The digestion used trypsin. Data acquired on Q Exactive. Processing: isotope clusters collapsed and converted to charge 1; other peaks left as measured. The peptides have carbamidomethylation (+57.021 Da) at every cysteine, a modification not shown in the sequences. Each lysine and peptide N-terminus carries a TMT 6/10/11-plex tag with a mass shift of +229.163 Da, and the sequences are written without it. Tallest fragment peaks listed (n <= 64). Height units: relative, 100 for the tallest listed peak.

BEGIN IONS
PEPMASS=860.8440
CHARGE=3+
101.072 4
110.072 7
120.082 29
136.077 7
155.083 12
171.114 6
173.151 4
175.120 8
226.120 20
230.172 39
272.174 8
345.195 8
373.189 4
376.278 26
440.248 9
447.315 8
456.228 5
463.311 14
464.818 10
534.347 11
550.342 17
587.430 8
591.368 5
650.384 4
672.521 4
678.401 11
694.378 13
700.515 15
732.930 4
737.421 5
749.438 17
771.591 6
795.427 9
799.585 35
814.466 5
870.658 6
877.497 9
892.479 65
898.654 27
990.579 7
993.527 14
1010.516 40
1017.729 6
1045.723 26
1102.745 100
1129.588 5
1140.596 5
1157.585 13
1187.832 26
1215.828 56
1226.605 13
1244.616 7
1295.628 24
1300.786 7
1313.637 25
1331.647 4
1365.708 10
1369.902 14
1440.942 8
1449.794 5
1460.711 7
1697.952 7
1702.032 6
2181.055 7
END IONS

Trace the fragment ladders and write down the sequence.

From precursor m/z 860.8440 and charge 3+, the neutral mass comes to 2579.510 Da.

y series, read from the C-terminus, starting from water plus a proton (19.018):
y1 376.278: +357.260 = K(+229.16)
y2 447.315: +71.037 = A
y3 534.347: +87.032 = S
y4 694.378: +160.031 = C(+57.02)
y5 795.427: +101.049 = T
y6 892.479: +97.052 = P
y7 993.527: +101.048 = T
y8 1140.596: +147.069 = F
y? 1365.708: +225.112 = maybe P + Q; order not shown
Step from the final y ion to the whole peptide (MH+): 1214.81 = a gap (residues unknown)

b ions in order from the N-terminus, measured from a proton (1.007):
b1 587.430: +586.423 = K(+229.16) with the terminal +229.16
b2 700.515: +113.085 = L/I
b3 799.585: +99.070 = V
b4 898.654: +99.069 = V
b5 1045.723: +147.069 = F
b6 1102.745: +57.022 = G
b7 1215.828: +113.083 = L/I
b9 1369.902: +154.074 = maybe G + P; order not shown
b10 1440.942: +71.040 = A

Result: KLVVFGL[gap 154.074]AFTPTCSAK, incomplete where a mass is shown. Mass does not tell L from I, so L stands for either.

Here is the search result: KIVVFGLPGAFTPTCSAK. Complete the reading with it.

PG weighs 154.074, for the gap of 154.074.
Calculated mass 2579.512 Da; observed 2579.510 Da.

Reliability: firm, 99%
Assignments: 1102.745 b6, 892.479 y6, 1215.828 b7, 230.172 intact tag, 799.585 b3, 120.082 imm. F, 898.654 b4, 1187.832 a7, 1045.723 b5, 376.278 y1, 226.120 PGA internal, 700.515 b2, 993.527 y7, 1369.902 b9, 694.378 y4, 155.083 PG internal, 534.347 y3, 1365.708 y11, 795.427 y5, 447.315 y2, 587.430 b1, 1440.942 b10, 870.658 a4, 771.591 a3, 1017.729 a5, 171.114 GL internal, 1140.596 y8, 672.521 a2, 373.189 PGAF internal